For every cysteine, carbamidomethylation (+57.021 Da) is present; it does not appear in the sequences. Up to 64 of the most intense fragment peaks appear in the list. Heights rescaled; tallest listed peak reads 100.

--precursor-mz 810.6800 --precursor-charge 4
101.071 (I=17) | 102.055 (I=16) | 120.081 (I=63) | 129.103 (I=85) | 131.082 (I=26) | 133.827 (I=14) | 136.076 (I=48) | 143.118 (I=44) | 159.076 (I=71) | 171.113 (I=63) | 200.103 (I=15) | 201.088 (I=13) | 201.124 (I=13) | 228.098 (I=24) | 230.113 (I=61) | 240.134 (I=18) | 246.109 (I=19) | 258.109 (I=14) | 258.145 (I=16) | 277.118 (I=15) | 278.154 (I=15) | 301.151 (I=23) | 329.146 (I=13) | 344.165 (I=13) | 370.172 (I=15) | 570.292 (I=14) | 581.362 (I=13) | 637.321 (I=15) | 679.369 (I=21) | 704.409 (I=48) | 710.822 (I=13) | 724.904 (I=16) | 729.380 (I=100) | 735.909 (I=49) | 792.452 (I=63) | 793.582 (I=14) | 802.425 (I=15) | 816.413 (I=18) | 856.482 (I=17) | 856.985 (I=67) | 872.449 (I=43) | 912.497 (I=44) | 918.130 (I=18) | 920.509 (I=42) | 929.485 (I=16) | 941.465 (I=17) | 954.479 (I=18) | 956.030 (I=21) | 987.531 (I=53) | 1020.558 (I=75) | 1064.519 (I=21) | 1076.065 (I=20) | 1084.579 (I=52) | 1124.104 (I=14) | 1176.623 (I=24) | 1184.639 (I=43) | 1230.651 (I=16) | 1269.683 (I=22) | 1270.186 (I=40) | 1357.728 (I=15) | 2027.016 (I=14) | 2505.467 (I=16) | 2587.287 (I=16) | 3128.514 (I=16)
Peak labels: 729.380 (y6); 129.103 (y1-H2O); 1020.558 (y18²⁺); 159.076 (b2); 171.113 (internal GL); 792.452 (y14²⁺); 230.113 (b3); 1084.579 (y19²⁺); 735.909 (y13²⁺); 143.118 (internal GL-CO); 1184.639 (y21²⁺); 872.449 (b10); 920.509 (y16²⁺); 1270.186 (y23²⁺ isotope); 131.082 (a2); 301.151 (b4); 1269.683 (y23²⁺); 679.369 (y12²⁺); 956.030 (y17²⁺); 1076.065 (y19-NH3²⁺); 816.413 (y7); 856.482 (y15²⁺); 101.071 (Imm-Q); 941.465 (b11-H2O); 929.485 (y8); 102.055 (Imm-E); 258.145 (y2-NH3); 370.172 (b5-H2O); 1357.728 (y12); 200.103 (internal AQ); 258.109 (internal QE); 201.088 (internal EA); 201.124 (internal LS); 329.146 (internal QEA)
Top hit: SAAASNLSGLSLQEAQQILNVSKLSPEEVQK 90%
PTMs: none | Formula: C138H235N39O50 | Calculated mass: 3238.7045 Da | Explained intensity: 62% | Bonds covered: 16 of 30 | Species: Homo sapiens | Measured neutral mass: 3238.691 Da | Order not shown by the fragments: S1-A2, S5-S8, G9-L10, S11-L12, N20-K23, P26-K31

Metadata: Sample species: Homo sapiens. Experimental condition: strain: K562; material: nuclear fraction; extract: total protein; method: nanoLC-MS/MS Q Exactive Plus, data-dependent. Proteins were digested with trypsin. Precursor fragmentation: HCD.